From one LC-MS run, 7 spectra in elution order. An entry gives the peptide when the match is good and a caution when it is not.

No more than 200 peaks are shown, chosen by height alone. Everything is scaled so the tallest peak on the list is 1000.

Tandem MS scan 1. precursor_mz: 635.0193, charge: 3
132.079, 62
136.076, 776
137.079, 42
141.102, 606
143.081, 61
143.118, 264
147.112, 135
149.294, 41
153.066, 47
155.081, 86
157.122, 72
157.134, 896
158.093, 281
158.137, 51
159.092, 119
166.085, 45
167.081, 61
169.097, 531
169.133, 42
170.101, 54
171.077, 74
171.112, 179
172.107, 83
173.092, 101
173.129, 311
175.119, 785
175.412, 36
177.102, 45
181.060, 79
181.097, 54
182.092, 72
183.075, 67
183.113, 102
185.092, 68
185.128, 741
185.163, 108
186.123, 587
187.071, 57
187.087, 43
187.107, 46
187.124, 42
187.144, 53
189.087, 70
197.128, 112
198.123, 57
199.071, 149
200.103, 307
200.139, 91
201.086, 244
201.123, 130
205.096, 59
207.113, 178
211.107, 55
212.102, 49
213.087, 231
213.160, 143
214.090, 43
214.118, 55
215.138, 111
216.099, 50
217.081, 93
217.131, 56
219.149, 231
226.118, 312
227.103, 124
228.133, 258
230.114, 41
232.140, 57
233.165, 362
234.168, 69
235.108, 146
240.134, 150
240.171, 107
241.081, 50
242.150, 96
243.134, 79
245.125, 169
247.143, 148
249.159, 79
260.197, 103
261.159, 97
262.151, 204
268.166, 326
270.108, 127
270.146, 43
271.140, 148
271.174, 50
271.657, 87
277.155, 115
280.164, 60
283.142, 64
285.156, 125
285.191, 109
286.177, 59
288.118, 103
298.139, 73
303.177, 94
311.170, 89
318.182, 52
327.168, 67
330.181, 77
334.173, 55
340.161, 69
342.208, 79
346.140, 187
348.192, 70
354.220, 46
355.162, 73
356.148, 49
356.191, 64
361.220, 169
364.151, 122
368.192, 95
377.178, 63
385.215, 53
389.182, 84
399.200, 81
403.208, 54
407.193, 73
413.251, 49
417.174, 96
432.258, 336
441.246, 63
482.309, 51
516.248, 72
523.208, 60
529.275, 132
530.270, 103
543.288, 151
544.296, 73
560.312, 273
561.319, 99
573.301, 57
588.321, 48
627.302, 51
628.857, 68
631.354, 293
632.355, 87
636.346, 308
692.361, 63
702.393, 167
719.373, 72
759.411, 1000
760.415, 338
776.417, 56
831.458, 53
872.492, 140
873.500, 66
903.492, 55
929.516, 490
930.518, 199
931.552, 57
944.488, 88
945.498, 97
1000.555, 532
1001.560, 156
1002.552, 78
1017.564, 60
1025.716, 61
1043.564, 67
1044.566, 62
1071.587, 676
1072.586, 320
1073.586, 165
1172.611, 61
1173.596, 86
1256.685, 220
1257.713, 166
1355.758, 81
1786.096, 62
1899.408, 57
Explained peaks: 759.411: y_8, 157.134: a_2, 175.119: y_1, 185.128: b_2, 1071.587: y_12, 1000.555: y_11, 169.097: VS-H2O internal, 929.516: y_10, 760.415: y_8 13C, 432.258: y_4, 1072.586: y_12 13C, 200.103: AQ internal, 631.354: y_6, 158.093: y_1-NH3, 560.312: y_5, 143.118: GI-CO internal, 228.133: GIG internal, 201.086: AE internal, 219.149: FV-CO internal, 262.151: y_2, 930.518: y_10 13C, 346.140: ESF-H2O internal, 171.112: GI internal, 207.113: SF-CO internal, 361.220: y_3, 245.125: y_2-NH3, 702.393: y_7, 1073.586: y_12 13C2, 1001.560: y_11 13C, 543.288: y_5-NH3, 199.071: ES-H2O internal, 247.143: FV internal, 271.140: AAQ internal, 235.108: SF internal, 872.492: y_9, 270.108: AES-H2O internal, 364.151: ESF internal, 285.191: VK(cam) internal, 530.270: b_5-H2O, 288.118: AES internal, 173.092: AE-CO internal, 561.319: y_5 13C, 242.150: AGI internal, 217.081: ES internal, 632.355: y_6 13C, 271.657: y_5-H2O^2, 172.107: y_3-H2O^2, 1355.758: y_14, 544.296: y_5-NH3 13C, 189.087: ES-CO internal, 628.857: y_13^2, 183.075: AE-H2O internal, 873.500: y_9 13C, 143.081: AA internal, 286.177: a_3, 903.492: b_8, 170.101: VS-H2O internal 13C, 158.137: a_2 13C, 187.107: VS internal
Best match: IAESFVK(cam)AAGIGAAQAVSR
Certainty: 60%
Lower-ranked matches: (cam)-IAESFVKAAGIGAAQAVSR (prob. 30%)

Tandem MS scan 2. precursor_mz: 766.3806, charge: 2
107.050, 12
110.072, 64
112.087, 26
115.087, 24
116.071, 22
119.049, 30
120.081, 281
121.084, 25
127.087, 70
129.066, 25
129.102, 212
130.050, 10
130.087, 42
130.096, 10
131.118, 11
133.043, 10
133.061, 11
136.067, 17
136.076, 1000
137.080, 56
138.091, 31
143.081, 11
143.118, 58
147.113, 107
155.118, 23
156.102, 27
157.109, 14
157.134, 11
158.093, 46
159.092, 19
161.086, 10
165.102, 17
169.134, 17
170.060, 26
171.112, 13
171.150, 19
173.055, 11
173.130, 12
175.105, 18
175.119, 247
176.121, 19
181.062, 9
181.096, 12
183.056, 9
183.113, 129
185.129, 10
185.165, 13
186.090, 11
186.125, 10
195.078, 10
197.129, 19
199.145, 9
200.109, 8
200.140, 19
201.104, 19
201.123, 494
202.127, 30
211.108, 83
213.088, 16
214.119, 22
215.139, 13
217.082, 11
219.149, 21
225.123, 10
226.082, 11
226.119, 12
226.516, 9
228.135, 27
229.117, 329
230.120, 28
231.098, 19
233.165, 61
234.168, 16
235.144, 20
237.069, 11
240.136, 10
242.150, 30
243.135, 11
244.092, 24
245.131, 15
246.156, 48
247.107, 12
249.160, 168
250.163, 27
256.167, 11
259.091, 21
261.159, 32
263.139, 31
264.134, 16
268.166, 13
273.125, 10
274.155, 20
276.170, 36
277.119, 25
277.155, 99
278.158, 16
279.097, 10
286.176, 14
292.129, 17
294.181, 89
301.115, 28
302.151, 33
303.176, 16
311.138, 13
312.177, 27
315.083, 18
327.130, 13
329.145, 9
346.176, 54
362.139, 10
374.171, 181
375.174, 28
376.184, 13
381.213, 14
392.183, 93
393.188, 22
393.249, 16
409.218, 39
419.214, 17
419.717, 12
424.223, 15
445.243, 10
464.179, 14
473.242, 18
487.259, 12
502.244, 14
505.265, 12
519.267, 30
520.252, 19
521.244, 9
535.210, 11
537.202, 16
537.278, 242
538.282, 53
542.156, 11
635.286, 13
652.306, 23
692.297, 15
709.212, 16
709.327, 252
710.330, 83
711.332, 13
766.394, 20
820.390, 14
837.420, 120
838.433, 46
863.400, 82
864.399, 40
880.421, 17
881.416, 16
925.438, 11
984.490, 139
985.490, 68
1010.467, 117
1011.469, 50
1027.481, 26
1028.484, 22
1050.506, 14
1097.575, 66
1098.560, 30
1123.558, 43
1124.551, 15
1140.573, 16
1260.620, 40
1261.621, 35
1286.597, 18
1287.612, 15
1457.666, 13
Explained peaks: -
Best match: unidentified

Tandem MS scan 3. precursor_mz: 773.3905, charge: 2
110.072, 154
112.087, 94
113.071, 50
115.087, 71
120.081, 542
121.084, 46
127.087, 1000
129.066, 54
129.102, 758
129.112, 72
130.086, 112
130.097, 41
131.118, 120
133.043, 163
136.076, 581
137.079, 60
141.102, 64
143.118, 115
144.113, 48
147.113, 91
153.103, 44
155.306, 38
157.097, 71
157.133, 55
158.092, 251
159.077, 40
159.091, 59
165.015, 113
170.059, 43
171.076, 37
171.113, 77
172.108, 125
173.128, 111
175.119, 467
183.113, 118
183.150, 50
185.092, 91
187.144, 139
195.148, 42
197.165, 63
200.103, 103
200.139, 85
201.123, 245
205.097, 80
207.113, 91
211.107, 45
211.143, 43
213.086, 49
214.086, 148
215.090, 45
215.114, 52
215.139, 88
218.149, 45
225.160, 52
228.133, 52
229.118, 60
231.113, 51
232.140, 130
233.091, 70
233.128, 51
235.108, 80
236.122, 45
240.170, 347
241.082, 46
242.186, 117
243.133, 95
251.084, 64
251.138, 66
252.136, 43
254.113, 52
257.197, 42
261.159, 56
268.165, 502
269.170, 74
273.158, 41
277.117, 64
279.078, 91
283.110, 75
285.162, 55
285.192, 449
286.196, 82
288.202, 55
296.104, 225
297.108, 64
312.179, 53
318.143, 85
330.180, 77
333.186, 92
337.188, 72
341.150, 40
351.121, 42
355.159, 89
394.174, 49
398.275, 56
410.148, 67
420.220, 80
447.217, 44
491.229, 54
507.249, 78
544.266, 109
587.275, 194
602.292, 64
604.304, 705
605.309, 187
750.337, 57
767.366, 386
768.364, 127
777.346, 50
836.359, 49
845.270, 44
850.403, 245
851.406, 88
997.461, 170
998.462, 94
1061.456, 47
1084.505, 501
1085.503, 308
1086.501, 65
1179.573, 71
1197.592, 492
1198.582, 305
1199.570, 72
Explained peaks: 604.304: y_6, 136.076: immonium Y, 120.081: immonium F, 268.165: b_2-NH3, 1084.505: y_10-CH4SO, 1197.592: y_11-CH4SO, 175.119: y_1, 285.192: b_2, 767.366: y_7, 1085.503: y_10-CH4SO 13C, 158.092: y_1-NH3, 850.403: y_8-CH4SO, 587.275: y_6-NH3, 605.309: y_6 13C, 232.140: y_2, 768.364: y_7 13C, 112.087: immonium R-NH3, 333.186: y_3, 851.406: y_8-CH4SO 13C, 286.196: b_2 13C, 420.220: y_4, 507.249: y_5, 269.170: b_2-NH3 13C, 129.112: immonium R, 1086.501: y_10-CH4SO 13C2, 137.079: immonium Y 13C, 750.337: y_7-NH3, 398.275: b_3, 215.114: y_2-NH3, 121.084: immonium F 13C, 257.197: a_2
Best match: IK(carb)LSFM(ox)YPSSTGR
Certainty: 60%
Lower-ranked matches: (carb)-IKLSFM(ox)YPSSTGR (prob. 30%)

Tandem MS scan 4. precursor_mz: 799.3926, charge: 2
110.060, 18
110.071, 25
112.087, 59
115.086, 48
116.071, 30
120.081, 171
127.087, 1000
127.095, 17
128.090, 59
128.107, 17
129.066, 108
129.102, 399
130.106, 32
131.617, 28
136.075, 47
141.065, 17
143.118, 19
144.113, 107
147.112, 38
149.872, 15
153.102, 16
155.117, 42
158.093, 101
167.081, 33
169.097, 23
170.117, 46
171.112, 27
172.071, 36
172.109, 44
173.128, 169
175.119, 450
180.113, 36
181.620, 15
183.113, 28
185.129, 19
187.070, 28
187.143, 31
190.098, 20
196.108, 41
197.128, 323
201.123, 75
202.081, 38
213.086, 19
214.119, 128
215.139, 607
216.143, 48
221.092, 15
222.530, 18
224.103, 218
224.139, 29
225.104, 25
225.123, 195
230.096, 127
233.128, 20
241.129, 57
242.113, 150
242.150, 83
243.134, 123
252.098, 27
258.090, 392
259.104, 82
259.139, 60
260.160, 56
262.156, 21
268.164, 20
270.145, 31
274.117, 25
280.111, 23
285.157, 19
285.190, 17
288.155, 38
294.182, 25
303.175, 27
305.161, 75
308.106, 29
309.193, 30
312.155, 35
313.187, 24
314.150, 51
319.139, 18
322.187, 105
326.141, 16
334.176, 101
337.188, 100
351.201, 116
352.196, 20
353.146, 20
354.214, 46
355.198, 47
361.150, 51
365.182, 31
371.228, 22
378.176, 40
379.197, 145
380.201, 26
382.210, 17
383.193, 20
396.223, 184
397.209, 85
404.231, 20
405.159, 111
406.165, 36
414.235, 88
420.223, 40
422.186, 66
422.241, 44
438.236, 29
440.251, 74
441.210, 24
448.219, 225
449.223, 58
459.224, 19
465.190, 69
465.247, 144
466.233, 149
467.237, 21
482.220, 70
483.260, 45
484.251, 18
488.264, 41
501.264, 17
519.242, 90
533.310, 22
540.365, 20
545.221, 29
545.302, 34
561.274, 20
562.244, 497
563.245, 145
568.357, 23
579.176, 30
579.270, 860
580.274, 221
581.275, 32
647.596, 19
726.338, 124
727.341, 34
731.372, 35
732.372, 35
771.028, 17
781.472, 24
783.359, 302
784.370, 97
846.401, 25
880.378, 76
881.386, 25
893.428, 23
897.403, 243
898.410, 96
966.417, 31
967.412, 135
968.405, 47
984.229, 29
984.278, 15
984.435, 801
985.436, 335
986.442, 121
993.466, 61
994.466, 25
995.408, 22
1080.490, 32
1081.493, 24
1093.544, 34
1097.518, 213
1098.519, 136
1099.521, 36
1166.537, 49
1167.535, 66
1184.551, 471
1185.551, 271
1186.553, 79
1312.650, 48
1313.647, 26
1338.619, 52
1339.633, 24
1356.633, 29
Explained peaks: 579.270: y_4, 984.435: y_8, 215.139: a_2, 562.244: y_4-NH3, 1184.551: y_10, 175.119: y_1, 258.090: PC(cam) internal, 985.436: y_8 13C, 783.359: y_6, 1185.551: y_10 13C, 897.403: y_7, 580.274: y_4 13C, 1097.518: y_9, 225.123: b_2-H2O, 396.223: b_3-H2O, 120.081: immonium F, 173.128: SI-CO internal, 563.245: y_4-NH3 13C, 1098.519: y_9 13C, 967.412: y_8-NH3, 230.096: PC(cam)-CO internal, 726.338: y_5, 243.134: b_2, 986.442: y_8 13C2, 405.159: FPC(cam) internal, 322.187: y_2, 158.093: y_1-NH3, 898.410: y_7 13C, 414.235: b_3, 397.209: b_3-NH3, 259.104: SNG internal, 1186.553: y_10 13C2, 880.378: y_7-NH3, 305.161: y_2-NH3, 201.123: SI internal, 482.220: y_3, 465.190: y_3-NH3, 1167.535: y_10-NH3, 259.139: K(carb)S internal, 112.087: immonium R-NH3, 241.129: K(carb)S-H2O internal, 1338.619: y_11-NH3, 1166.537: y_10-H2O, 216.143: a_2 13C, 483.260: b_4-H2O, 202.081: SN internal, 288.155: SIS internal, 1099.521: y_9 13C2, 172.071: NG internal, 406.165: FPC(cam) internal 13C, 727.341: y_5 13C, 1080.490: y_9-NH3, 581.275: y_4 13C2, 966.417: y_8-H2O, 270.145: SIS-H2O internal, 308.106: C(cam)F internal, 183.113: SI-H2O internal, 881.386: y_7-NH3 13C, 1081.493: y_9-NH3 13C, 1339.633: y_11-NH3 13C, 280.111: C(cam)F-CO internal, 319.139: NGF internal, 501.264: b_4, 285.190: IK(carb) internal
Best match: EIK(carb)SISNGFPC(cam)FR
Certainty: 90%
Modified residues: carbamylation on K3 and carbamidomethylation on C11; Chemical formula: C70H108N20O21S

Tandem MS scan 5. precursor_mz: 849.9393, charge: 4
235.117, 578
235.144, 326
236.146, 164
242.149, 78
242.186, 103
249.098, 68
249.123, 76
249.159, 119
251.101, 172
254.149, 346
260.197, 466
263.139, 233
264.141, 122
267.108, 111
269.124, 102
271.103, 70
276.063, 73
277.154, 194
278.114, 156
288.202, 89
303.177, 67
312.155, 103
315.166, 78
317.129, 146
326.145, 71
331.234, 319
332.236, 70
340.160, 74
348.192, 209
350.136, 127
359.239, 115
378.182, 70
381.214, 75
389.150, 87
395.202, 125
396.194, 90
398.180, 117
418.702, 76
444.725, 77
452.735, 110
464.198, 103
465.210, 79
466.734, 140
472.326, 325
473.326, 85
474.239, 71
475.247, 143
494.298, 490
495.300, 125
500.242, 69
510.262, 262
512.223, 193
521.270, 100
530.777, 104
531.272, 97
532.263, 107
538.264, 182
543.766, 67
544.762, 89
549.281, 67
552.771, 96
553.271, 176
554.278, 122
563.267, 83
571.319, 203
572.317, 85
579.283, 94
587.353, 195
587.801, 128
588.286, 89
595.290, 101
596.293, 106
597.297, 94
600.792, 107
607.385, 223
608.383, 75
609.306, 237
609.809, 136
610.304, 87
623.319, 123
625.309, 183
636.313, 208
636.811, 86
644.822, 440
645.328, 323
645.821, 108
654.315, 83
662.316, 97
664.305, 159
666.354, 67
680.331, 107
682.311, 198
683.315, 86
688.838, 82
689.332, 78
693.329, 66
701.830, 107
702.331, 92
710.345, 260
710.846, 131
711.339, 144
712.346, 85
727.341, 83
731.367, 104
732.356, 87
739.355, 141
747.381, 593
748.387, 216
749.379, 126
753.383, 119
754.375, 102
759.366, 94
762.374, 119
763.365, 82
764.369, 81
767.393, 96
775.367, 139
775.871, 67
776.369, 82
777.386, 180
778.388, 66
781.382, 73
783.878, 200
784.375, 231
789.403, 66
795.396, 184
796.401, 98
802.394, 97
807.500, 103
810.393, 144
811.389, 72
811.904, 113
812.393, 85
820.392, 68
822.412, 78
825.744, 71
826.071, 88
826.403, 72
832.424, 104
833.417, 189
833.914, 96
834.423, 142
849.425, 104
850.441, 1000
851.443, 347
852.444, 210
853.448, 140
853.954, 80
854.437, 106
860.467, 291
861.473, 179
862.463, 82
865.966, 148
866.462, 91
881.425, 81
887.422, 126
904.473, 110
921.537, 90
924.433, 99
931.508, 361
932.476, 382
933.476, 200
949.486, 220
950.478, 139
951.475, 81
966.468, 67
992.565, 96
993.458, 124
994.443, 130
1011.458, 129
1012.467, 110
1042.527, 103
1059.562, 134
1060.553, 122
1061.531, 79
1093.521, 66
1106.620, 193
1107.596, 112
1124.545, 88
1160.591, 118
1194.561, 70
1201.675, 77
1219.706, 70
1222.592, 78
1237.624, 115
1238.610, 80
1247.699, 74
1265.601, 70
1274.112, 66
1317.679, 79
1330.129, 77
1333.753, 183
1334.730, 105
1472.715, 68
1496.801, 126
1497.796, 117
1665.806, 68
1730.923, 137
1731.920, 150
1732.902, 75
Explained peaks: -
Best match: unassigned

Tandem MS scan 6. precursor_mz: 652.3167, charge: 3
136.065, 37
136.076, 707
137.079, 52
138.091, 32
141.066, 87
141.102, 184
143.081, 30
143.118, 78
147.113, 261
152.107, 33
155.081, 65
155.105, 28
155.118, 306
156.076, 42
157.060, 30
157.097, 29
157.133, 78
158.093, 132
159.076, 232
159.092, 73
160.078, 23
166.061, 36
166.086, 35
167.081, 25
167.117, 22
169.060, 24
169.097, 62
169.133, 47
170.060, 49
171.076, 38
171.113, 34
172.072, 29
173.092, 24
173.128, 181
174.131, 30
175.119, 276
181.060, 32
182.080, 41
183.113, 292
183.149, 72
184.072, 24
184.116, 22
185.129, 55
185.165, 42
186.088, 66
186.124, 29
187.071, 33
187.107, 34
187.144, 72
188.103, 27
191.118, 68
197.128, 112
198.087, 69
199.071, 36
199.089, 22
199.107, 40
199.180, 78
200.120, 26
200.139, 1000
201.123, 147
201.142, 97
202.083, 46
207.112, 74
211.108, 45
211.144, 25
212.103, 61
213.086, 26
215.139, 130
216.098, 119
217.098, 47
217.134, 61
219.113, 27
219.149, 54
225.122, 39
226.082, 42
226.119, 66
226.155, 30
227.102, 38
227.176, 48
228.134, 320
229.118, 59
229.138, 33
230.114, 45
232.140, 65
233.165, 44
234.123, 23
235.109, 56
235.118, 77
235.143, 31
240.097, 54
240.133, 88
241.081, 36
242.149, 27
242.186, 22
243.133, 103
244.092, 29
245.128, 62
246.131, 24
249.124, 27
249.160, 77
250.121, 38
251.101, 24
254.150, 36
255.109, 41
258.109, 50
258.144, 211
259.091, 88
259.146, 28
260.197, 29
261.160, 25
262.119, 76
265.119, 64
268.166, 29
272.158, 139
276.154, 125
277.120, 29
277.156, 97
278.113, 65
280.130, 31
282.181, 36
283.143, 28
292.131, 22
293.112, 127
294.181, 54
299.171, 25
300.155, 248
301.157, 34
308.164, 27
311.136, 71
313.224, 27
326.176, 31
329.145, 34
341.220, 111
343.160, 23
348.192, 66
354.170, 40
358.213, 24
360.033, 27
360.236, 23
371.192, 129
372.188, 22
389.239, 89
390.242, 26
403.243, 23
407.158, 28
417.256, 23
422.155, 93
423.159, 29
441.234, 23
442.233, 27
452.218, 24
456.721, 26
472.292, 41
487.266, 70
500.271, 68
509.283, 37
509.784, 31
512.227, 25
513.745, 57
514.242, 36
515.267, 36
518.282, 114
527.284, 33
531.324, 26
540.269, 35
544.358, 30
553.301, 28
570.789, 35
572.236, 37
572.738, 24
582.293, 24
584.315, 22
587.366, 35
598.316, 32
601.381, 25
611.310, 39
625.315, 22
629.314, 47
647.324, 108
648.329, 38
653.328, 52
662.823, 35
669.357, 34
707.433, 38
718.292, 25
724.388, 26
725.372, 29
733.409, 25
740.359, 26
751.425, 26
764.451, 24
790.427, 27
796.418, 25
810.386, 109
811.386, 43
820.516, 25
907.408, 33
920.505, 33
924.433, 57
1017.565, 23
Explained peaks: 200.139: a_2, 136.076: immonium Y, 228.134: b_2, 147.113: y_1, 258.144: y_2-H2O, 371.192: LE(cam)A internal, 276.154: y_2, 518.282: y_4, 341.220: b_3, 810.386: y_6, 647.324: y_5, 201.142: a_2 13C, 422.155: YEE internal, 389.239: y_3, 311.136: E(cam)AA-H2O internal, 500.271: y_4-H2O, 924.433: y_7, 137.079: immonium Y 13C, 629.314: y_5-H2O, 211.108: b_2-NH3, 811.386: y_6 13C, 648.329: y_5 13C, 669.357: b_6, 329.145: E(cam)AA internal, 527.284: b_4, 229.138: b_2 13C, 907.408: y_7-NH3, 598.316: b_5, 423.159: YEE internal 13C, 259.146: y_2-H2O 13C, 407.158: NYE internal, 313.224: a_3, 442.233: LE(cam)AA internal, 390.242: y_3 13C
Best match: NILE(cam)AAFNTNYEEIEK
Certainty: 65%
Lower-ranked matches: none of these (prob. 35%)

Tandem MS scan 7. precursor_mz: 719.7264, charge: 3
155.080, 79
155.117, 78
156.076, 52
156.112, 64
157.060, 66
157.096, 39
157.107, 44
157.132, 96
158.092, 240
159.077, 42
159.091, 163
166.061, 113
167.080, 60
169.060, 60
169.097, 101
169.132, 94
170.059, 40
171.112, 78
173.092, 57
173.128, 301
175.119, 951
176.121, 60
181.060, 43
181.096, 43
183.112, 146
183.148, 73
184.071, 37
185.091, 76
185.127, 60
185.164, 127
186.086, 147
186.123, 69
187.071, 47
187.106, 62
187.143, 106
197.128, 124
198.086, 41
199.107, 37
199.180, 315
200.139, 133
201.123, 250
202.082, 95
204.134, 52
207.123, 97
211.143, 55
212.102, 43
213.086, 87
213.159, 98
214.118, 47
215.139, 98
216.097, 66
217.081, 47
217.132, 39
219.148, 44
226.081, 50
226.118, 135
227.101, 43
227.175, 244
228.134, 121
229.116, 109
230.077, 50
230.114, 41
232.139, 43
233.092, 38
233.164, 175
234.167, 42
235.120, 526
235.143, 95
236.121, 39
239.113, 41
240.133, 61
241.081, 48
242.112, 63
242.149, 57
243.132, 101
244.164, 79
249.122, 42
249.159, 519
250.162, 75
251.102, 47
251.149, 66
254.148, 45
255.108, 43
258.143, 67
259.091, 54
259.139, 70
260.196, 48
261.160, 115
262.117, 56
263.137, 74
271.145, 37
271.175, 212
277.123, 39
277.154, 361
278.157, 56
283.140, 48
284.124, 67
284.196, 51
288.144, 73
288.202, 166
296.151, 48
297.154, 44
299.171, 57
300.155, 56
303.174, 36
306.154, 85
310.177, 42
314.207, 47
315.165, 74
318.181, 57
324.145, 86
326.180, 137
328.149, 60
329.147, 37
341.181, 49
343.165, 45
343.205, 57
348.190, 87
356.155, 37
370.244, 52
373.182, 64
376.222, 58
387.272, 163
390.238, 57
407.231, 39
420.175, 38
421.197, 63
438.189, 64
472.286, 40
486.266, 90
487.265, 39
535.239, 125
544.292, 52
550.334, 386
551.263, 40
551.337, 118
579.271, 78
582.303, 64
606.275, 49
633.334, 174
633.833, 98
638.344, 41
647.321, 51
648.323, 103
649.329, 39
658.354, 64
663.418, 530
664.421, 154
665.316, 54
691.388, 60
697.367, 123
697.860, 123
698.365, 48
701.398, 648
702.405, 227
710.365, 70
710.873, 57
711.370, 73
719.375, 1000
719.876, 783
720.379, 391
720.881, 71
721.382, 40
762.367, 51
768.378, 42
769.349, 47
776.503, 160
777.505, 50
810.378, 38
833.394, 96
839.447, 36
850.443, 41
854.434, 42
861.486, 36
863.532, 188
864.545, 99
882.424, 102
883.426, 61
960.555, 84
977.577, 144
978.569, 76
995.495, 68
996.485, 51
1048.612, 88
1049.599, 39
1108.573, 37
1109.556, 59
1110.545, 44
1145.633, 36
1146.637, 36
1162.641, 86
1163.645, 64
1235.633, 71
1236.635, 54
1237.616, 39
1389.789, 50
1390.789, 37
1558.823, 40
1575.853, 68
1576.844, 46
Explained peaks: 175.119: y_1, 663.418: y_5, 249.159: a_2, 550.334: y_4, 277.154: b_2, 158.092: y_1-NH3, 271.175: y_2-NH3, 863.532: y_7, 288.202: y_2, 387.272: y_3, 159.091: immonium W, 776.503: y_6, 664.421: y_5 13C, 977.577: y_8, 535.239: PHWN internal, 551.337: y_4 13C, 648.323: PHWNI internal, 882.424: b_7, 1048.612: y_9, 348.190: b_3, 306.154: APH internal, 960.555: y_8-NH3, 250.162: a_2 13C, 315.165: NSL internal, 259.139: b_2-H2O, 1575.853: y_13, 582.303: b_5, 438.189: HWN internal, 421.197: PHW internal, 883.426: b_7 13C, 176.121: y_1 13C, 1109.556: b_9, 376.222: LYV internal, 390.238: LLY internal, 299.171: INA internal, 278.157: b_2 13C, 370.244: y_3-NH3, 762.367: PHWNIN internal, 1389.789: y_12, 777.505: y_6 13C, 314.207: SLL internal, 1576.844: y_13 13C, 157.107: y_1-H2O, 297.154: NSL-H2O internal, 768.378: b_6, 854.434: a_7, 1558.823: y_13-NH3, 649.329: PHWNI internal 13C, 1390.789: y_12 13C, 1145.633: y_10-NH3, 1146.637: y_10-NH3 13C
Best match: IYAPHWNINANSLLYVIR
Certainty: 99%
Modified residues: none; Chemical formula: C102H153N27O25

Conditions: The protease used was trypsin. The data were collected using HCD fragmentation.